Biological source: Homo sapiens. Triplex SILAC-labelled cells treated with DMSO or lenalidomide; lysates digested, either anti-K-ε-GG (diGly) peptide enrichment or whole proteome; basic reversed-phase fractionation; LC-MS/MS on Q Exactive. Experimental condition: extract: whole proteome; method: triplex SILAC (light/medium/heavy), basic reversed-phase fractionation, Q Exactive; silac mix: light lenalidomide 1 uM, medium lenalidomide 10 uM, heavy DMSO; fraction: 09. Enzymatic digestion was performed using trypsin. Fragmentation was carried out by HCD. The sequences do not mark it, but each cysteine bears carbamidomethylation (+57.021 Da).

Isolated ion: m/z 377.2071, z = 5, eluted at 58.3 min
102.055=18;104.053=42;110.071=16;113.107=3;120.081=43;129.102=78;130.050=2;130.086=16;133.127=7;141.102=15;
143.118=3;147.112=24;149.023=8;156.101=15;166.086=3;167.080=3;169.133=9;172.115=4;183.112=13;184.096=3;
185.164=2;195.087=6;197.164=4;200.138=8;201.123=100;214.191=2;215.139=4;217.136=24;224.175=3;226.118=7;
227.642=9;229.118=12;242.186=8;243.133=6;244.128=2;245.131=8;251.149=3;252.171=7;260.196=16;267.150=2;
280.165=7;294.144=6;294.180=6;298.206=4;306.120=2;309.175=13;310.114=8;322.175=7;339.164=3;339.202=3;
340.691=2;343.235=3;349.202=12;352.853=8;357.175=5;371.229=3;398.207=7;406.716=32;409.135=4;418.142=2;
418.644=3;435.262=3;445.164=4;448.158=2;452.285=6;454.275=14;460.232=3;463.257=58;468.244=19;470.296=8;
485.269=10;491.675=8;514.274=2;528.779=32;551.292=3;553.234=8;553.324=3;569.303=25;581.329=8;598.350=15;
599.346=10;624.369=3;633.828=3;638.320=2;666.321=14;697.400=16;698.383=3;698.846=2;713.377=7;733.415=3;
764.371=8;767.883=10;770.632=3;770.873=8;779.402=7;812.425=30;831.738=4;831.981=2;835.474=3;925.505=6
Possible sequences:
1. DIKLENLMLDKDGHIK (more likely than not, 65%)
2. DLKLENLMLDKDGHIK (less likely, 30%)
Leucine and isoleucine cannot be told apart here.
Fragment assignments for the first candidate: 201.123 (a2+), 129.102 (y1-H2O+), 463.257 (y8++), 104.053 (imm. M), 528.779 (y9++), 406.716 (y7++), 812.425 (y7+), 569.303 (y5+), 217.136 (int. LM-CO), 147.112 (y1+), 102.055 (imm. E), 697.400 (y6+), 110.071 (imm. H), 130.086 (y1-NH3+), 260.196 (y2+), 454.275 (y4+), 309.175 (y8+++), 229.118 (b2+), 349.202 (y6++), 485.269 (int. KLEN), 227.642 (y4++), 242.186 (y2-H2O+), 245.131 (int. LM), 352.853 (y9+++), 310.114 (int. DGH), 581.329 (b5-H2O+), 470.296 (b4+), 713.377 (b6+), 398.207 (y7-NH3++), 195.087 (int. GH), 925.505 (y8+), 243.133 (int. LE), 452.285 (b4-H2O+), 357.175 (int. LEN), 215.139 (int. LE-CO), 551.292 (y5-H2O+), 339.202 (b3-H2O+), 339.164 (int. LEN-H2O), 633.828 (y11-NH3++), 251.149 (int. HI), 371.229 (int. KLE), 340.691 (y6-NH3++), 244.128 (int. DK)